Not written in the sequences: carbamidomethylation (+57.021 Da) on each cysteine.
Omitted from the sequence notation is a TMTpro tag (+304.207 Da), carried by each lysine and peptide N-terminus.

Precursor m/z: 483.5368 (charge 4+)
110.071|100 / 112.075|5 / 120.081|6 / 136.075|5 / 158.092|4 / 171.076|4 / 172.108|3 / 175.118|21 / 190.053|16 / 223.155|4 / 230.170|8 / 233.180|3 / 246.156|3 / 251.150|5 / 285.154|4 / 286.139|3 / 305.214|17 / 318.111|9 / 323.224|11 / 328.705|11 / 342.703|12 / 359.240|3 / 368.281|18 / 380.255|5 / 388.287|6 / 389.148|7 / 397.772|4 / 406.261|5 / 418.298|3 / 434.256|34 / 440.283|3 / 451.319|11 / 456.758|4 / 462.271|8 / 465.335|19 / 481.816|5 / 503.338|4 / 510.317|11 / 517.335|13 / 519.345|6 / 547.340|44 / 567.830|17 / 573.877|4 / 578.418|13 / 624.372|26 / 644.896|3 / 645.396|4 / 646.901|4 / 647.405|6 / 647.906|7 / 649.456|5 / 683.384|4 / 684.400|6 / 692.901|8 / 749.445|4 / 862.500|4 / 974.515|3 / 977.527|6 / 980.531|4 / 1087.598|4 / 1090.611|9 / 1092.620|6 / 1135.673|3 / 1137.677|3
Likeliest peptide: ELHLDNNKLAR
Reliability: confident, 99%
Modified residues: only the fixed ones | Formula: C72[13C]14H145N21[15N]4O24 | Monoisotopic mass: 1930.1245 Da | Explained intensity: 55% | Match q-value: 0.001 | Protein: Biglycan (BGN, P21810) | Taxon: Homo sapiens | Measured neutral mass: 1930.118 Da
Peaks accounted for: immonium H 110.071 | b_2 547.340 | b_1 434.256 | y_8++ 624.372 | y_1 175.118 | y_7++ 567.830 | tag ion 305.214 | b_3++ 342.703 | y_6++ 510.317 | y_9++ 692.901 | y_9+++ 462.271 | a_2 519.345 | b_3 684.400 | int. LH 251.150 | a_1 406.261 | b_5++ 456.758 | y_1-NH3 158.092 | int. LH-CO 223.155 | y_10++ 749.445 | y_3 359.240 | y_2 246.156

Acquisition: Organism(s): Homo sapiens. Protease for the digest: trypsin. For these measurements the instrument was Orbitrap Exploris 480 and fragmentation was done by HCD.